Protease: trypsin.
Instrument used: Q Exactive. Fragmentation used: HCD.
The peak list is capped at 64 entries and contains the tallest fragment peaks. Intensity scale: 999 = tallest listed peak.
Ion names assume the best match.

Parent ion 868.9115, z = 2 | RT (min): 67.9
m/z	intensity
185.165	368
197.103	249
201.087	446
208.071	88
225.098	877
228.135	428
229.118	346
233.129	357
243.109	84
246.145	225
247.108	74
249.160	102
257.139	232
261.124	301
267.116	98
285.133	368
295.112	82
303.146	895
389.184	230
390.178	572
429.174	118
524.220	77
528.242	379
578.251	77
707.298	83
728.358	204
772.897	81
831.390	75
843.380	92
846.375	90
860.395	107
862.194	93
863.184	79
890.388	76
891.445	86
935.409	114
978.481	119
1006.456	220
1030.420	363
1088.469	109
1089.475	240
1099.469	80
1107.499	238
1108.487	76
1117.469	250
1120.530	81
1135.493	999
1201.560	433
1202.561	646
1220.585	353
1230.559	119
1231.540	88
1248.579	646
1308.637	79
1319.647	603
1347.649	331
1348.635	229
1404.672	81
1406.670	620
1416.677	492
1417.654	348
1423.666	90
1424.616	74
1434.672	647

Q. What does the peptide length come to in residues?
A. Number of residues: 14.

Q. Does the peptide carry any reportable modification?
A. Nope.

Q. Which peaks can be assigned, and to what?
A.
201.087,b2+
285.133,y2-H2O+
303.146,y2+
390.178,y3+
860.395,p-NH3++
1006.456,b8+
1107.499,a9+
1117.469,b9-H2O+
1135.493,b9+
1220.585,a10+
1230.559,b10-H2O+
1231.540,b10-NH3+
1248.579,b10+
1308.637,y10+
1319.647,a11+
1347.649,b11+
1416.677,b12-H2O+
1417.654,b12-NH3+
1423.666,y11+
1434.672,b12+

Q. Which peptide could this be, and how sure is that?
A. AELDEYREELVSHF 0.99

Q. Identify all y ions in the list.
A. y2, y3, y10 and y11.